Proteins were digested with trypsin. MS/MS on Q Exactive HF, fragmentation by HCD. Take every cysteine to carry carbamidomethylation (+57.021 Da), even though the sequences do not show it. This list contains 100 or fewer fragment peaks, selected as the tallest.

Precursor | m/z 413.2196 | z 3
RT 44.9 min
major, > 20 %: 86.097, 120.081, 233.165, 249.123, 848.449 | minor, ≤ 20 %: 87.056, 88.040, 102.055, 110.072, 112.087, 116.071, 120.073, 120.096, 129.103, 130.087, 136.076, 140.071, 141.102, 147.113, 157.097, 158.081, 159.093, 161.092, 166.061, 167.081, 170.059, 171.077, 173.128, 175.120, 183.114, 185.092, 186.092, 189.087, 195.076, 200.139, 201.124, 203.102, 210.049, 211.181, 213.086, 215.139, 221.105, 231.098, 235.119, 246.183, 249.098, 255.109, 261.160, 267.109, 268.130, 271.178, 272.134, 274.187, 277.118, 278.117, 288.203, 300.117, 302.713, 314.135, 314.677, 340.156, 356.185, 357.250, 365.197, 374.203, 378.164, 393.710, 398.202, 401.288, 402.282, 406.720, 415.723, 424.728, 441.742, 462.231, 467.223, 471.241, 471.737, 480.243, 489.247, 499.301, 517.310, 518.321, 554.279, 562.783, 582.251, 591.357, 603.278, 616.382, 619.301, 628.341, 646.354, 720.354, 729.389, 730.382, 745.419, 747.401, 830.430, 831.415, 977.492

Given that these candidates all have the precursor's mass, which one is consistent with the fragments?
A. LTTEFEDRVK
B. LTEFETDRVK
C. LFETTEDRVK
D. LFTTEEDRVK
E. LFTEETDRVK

Candidate C.

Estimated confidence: confident
Peak assignments:
* 147.113 = y1
* 246.183 = y2
* 402.282 = y3
* 517.310 = y4
* 646.354 = y5
* 747.401 = y6
* 374.203 = y6^2
* 848.449 = y7
* 424.728 = y7^2
* 977.492 = y8
* 489.247 = y8^2
* 562.783 = y9^2
* 261.160 = b2
* 129.103 = y1-H2O
* 130.087 = y1-NH3
* 499.301 = y4-H2O
* 628.341 = y5-H2O
* 314.677 = y5-H2O^2
* 729.389 = y6-H2O
* 365.197 = y6-H2O^2
* 831.415 = y7-NH3
* 415.723 = y7-H2O^2
* 480.243 = y8-H2O^2
* 233.165 = a2
* 185.092 = int(TT-H2O)
* 203.102 = int(TT)
* 213.086 = int(ET-H2O)
* 231.098 = int(ET)
* 249.123 = int(FE-CO)
* 272.134 = int(DR)
* 277.118 = int(FE)
* 378.164 = int(FET)
* 86.097 = immonium L/I
* 88.040 = immonium D
* 102.055 = immonium E
* 112.087 = immonium R-NH3
* 120.081 = immonium F